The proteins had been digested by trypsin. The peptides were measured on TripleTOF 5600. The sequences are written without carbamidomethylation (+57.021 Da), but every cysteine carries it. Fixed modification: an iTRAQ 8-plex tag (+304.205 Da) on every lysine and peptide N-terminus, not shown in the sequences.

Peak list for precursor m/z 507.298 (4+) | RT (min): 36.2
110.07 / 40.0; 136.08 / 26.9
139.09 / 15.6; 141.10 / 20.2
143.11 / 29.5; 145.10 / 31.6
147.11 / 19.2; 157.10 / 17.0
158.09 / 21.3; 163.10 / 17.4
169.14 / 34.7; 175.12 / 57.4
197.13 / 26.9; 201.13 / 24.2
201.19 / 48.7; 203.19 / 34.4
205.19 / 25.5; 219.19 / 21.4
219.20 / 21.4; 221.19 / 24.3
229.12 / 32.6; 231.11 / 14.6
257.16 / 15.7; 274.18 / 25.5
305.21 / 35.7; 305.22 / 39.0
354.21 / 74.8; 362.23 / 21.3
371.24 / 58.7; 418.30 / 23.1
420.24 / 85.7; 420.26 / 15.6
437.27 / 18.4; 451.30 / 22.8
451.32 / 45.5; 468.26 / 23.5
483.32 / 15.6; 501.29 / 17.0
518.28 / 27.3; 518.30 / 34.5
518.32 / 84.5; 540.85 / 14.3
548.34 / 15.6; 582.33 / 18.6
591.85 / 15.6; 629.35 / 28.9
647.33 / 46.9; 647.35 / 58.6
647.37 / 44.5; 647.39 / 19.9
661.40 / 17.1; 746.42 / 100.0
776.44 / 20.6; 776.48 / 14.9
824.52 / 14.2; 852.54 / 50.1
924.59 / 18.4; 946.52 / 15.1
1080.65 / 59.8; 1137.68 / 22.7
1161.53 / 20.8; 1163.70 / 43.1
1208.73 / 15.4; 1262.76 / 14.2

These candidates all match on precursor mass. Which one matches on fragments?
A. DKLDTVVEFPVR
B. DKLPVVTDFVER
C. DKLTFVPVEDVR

A: DKLDTVVEFPVR. Matched b and y ions: 11 for A, 4 for B and 5 for C.

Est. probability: 99%
Peak annotations: y1-NH3 at 158.09, internal PV-CO at 169.14, y1 at 175.12, internal PV at 197.13, internal TV at 201.13, y2-NH3 at 257.16, y2 at 274.18, cleaved tag at 305.21, y3-NH3 at 354.21, y3 at 371.24, b1 at 420.24, b3++ at 483.32, y4 at 518.32, y5-H2O at 629.35, y5 at 647.35, y6 at 746.42, b2 at 852.54, y8 at 946.52, b4 at 1080.65, b5-H2O at 1163.70, b6-H2O at 1262.76